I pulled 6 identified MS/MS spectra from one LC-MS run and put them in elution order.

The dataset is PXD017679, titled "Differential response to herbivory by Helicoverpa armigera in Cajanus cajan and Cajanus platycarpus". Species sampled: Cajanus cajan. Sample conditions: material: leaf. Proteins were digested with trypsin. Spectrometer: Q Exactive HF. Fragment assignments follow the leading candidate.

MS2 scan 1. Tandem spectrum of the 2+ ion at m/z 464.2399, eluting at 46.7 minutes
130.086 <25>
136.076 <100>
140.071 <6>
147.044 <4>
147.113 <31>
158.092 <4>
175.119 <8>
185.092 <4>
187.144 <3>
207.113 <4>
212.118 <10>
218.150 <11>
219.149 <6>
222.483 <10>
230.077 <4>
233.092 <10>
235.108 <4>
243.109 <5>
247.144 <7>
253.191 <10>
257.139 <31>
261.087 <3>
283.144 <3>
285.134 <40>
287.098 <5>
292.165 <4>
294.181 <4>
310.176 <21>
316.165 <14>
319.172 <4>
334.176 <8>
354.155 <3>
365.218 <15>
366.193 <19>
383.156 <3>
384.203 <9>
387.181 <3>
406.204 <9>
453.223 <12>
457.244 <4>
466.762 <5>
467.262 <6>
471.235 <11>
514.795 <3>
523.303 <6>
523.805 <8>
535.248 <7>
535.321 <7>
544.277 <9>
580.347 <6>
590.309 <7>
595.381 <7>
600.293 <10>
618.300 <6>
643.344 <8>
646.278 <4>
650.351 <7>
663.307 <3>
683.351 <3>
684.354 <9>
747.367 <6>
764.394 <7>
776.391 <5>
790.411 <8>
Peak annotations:
147.11,y1 +K
310.18,y2 +Y
457.24,y3 +F
544.28,y4 +S
643.34,y5 +V
790.41,y6 +F
285.13,b2 +HF
384.20,b3 +V
471.24,b4 +S
618.30,b5 +F
130.09,y1-NH3
292.17,y2-H2O
366.19,b3-H2O
453.22,b4-H2O
600.29,b5-H2O
257.14,a2
590.31,a5
207.11,int(SF-CO)
219.15,int(FV-CO)
235.11,int(SF)
247.14,int(FV)
316.17,int(FVS-H2O)
334.18,int(FVS)
136.08,imm Y
Possible identities:
1) HFVSFYK (0.99)
Modified residues: none | Species: Cajanus cajan | Order not shown by the fragments: none

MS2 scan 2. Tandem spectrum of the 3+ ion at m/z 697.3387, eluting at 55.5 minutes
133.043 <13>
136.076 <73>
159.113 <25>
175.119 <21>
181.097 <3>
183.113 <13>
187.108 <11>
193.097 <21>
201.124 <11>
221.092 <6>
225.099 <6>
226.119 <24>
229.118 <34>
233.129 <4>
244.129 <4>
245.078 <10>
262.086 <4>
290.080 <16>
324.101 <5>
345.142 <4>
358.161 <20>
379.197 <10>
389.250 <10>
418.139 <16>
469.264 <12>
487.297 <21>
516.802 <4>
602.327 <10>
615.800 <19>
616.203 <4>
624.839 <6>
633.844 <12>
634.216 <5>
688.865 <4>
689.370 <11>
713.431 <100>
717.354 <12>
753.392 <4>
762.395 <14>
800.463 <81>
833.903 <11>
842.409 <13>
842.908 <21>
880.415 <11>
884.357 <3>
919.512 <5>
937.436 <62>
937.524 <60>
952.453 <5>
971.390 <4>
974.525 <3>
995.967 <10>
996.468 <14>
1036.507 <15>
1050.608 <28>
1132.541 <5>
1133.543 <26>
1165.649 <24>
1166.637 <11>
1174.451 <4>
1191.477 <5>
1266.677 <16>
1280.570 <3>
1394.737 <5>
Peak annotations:
175.12,y1 +R
389.25,y3 +TI
713.43,y6 +PQV
800.46,y7 +S
937.52,y8 +H
469.26,y8 2+
1050.61,y9 +I
1266.68,y11 +TD
633.84,y11 2+
1394.74,y12 +Q
762.40,y13 2+ +E
842.41,y14 2+ +C[Carbamidomethyl]
952.45,y16 2+ +GY
995.97,y17 2+ +S
187.11,b2 +VS
244.13,b3 +G
919.51,y8-H2O
516.80,y9-H2O 2+
624.84,y11-H2O 2+
688.87,y12-H2O 2+
753.39,y13-H2O 2+
833.90,y14-NH3 2+
226.12,b3-H2O
159.11,a2
183.11,int(VT-H2O)
193.10,int(GY-CO)
201.12,int(VT)
221.09,int(GY)
225.10,int(HS)
229.12,int(DI)
262.09,int(C[Carbamidomethyl]E-CO)
290.08,int(C[Carbamidomethyl]E)
324.10,int(YC[Carbamidomethyl])
345.14,int(QTD)
418.14,int(C[Carbamidomethyl]EQ)
133.04,imm C(cam)
136.08,imm Y
842.91,y14 2+ M+1
996.47,y17 2+ M+1
Possible identities:
1) VSGYC[Carbamidomethyl]EQTDIHSPQVTIR (0.99)
Modified residues: carbamidomethylation on C5 | Species: Cajanus cajan | Order not shown by the fragments: T8-D9, P13-V15, T16-I17

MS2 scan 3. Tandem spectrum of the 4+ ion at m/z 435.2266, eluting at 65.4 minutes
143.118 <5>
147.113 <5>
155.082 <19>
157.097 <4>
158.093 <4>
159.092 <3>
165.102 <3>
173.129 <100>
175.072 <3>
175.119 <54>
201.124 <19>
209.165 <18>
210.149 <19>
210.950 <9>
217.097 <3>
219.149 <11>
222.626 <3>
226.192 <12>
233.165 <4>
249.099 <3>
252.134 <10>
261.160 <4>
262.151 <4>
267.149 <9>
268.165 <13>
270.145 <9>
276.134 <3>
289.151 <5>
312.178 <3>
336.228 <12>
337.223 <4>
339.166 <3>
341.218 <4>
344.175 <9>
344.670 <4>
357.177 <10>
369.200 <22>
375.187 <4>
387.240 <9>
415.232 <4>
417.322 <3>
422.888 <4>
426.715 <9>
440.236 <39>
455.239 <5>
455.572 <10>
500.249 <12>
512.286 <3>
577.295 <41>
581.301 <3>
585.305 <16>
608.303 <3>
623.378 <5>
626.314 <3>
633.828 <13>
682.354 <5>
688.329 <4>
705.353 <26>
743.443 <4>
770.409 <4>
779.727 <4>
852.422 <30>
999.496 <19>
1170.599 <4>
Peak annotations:
175.12,y1 +R
312.18,y2 +H
369.20,y3 +G
440.24,y4 +A
577.30,y5 +H
289.15,y5 2+
705.35,y6 +Q
852.42,y7 +F
426.72,y7 2+
999.50,y8 +F
500.25,y8 2+
585.31,y10 2+ +GL
633.83,y11 2+ +P
422.89,y11 3+
682.35,y12 2+ +P
455.24,y12 3+
201.12,b2 +SI
375.19,b4 +SS
626.31,b7 +PPG
158.09,y1-NH3
688.33,y6-NH3
344.67,y6-NH3 2+
270.15,b3-H2O
357.18,b4-H2O
608.30,b7-H2O
173.13,a2
155.08,int(PG)
175.07,int(SS)
233.17,int(LF-CO)
252.13,int(PPG)
261.16,int(LF)
268.17,int(PGL)
276.13,int(FQ)
339.17,int(SPPG)
415.23,int(PGLF)
512.29,int(PPGLF)
Possible identities:
1) SISSPPGLFFQHAGHR (0.99)
Modified residues: none | Species: Cajanus cajan | Order not shown by the fragments: S1-I2

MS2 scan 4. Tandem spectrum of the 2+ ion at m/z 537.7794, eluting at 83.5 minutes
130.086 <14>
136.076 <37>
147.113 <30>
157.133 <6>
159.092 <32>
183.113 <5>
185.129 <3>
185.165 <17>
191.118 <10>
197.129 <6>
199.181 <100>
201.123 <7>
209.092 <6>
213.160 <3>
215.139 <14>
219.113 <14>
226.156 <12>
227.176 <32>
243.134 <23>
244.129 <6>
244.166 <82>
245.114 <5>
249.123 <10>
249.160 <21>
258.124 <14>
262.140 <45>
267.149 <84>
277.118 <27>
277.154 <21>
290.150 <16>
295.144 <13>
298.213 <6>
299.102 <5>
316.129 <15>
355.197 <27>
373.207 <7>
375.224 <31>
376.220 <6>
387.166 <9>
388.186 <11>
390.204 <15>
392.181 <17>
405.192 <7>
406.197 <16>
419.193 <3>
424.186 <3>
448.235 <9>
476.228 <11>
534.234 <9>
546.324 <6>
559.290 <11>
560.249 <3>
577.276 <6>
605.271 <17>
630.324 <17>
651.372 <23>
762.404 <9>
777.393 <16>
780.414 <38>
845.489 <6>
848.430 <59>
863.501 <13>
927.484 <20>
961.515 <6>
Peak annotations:
147.11,y1 +K
262.14,y2 +D
375.22,y3 +L
651.37,y5 +IY
780.41,y6 +E
927.48,y7 +F
295.14,b2 +FF
424.19,b3 +E
130.09,y1-NH3
244.13,y2-H2O
245.11,y2-NH3
762.40,y6-H2O
267.15,a2
388.19,int(EIY-H2O)
390.20,int(FEI)
392.18,int(YLD)
406.20,int(EIY)
136.08,imm Y
Possible identities:
1) FFEIYLDK (0.99)
Modified residues: none | Species: Cajanus cajan | Order not shown by the fragments: I4-Y5

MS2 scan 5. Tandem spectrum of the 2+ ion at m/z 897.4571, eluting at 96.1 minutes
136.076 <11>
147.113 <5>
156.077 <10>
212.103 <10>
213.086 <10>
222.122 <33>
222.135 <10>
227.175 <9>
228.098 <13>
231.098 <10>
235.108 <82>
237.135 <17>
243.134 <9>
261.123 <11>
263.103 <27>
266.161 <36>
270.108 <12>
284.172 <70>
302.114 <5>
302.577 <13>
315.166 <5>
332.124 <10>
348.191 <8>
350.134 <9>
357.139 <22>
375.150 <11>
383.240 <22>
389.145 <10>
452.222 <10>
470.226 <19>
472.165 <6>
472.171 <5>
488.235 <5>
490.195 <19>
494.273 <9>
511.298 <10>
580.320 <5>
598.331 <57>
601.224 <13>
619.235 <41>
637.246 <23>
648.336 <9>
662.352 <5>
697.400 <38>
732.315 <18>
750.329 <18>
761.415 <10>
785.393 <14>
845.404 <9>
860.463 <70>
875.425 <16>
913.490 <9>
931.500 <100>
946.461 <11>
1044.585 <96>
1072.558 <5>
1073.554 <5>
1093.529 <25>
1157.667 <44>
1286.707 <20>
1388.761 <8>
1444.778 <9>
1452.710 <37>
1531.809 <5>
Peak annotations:
147.11,y1 +K
284.17,y2 +H
383.24,y3 +V
511.30,y4 +Q
598.33,y5 +S
697.40,y6 +V
860.46,y7 +Y
931.50,y8 +A
1044.59,y9 +L
1157.67,y10 +I
1286.71,y11 +E
1444.78,y13 +GT
1531.81,y14 +S
263.10,b2 +DF
350.13,b3 +S
637.25,b6 +GTE
750.33,b7 +I
266.16,y2-H2O
494.27,y4-NH3
580.32,y5-H2O
913.49,y8-H2O
332.12,b3-H2O
389.15,b4-H2O
490.20,b5-H2O
619.24,b6-H2O
732.32,b7-H2O
845.40,b8-H2O
235.11,a2
213.09,int(TE-H2O)
227.18,int(IL)
231.10,int(TE)
237.14,int(VH)
243.13,int(EI)
315.17,int(VSQ)
348.19,int(LAY)
375.15,int(SGTE)
452.22,int(SQVH)
136.08,imm Y
Possible identities:
1) DFSGTEILAYVSQVHK (0.99)
Modified residues: none | Species: Cajanus cajan | Order not shown by the fragments: D1-F2, G4-T5

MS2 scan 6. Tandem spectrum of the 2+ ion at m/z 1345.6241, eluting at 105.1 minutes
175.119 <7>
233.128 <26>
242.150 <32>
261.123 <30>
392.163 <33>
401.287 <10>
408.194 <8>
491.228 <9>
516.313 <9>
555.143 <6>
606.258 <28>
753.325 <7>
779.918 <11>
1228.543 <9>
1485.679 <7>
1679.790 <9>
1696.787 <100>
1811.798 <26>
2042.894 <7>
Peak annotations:
175.12,y1 +R
401.29,y3 +II
516.31,y4 +D
1228.54,y10
1485.68,y13 +TGV
1696.79,y15 +PN
1811.80,y16 +D
242.15,b2 +LQ
2042.89,b18-NH3
233.13,int(PY-CO)
261.12,int(PY)
392.16,int(PYM)
408.19,int(FPY)
491.23,int(PYMV)
606.26,int(PYMVD)
Possible identities:
1) LQFPYMVDPNTGVSMYESDDIIR (0.90)
Modified residues: none | Species: Cajanus cajan | Order not shown by the fragments: L1-Q2, F3-V7, P9-N10, T11-V13, S14-D19